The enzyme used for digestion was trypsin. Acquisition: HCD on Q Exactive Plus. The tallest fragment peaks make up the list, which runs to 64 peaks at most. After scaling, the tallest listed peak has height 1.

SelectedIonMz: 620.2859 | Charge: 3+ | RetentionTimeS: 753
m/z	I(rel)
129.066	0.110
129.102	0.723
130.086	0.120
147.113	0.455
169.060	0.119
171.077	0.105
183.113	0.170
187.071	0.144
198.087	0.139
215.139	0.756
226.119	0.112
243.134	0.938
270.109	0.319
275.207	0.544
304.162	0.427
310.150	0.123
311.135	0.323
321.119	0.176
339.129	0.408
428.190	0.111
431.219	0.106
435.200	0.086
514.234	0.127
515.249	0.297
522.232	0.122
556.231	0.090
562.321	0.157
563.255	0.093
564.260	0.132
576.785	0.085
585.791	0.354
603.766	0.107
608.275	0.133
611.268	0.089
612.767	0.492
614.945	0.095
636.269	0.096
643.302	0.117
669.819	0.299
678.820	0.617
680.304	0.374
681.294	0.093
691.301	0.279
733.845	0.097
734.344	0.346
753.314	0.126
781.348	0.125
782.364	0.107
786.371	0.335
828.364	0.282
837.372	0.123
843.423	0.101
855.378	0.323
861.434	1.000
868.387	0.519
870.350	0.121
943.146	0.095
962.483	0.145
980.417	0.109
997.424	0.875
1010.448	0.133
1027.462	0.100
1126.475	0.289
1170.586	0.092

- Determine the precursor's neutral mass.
  1857.836 Da, found by subtracting 1.00728 from the m/z and multiplying the difference by 3.

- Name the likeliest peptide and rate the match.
  - EGTSQADAHTPSDATDKK (99%)

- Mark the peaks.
  y1-H2O = 129.102; y1-NH3 = 130.086; y1 = 147.113; b2-H2O = 169.060; b2 = 187.071; b3-H2O = 270.109; y2 = 275.207; internal AHT = 310.150; y8++ = 431.219; b6-H2O = 556.231; y5 = 562.321; y11-H2O++ = 576.785; y11++ = 585.791; y12++ = 643.302; y13-H2O++ = 669.819; y13++ = 678.820; y14-H2O++ = 733.845; y14-NH3++ = 734.344; y15++ = 786.371; y8-H2O = 843.423; y8 = 861.434; y9 = 962.483; b10-H2O = 980.417; y11 = 1170.586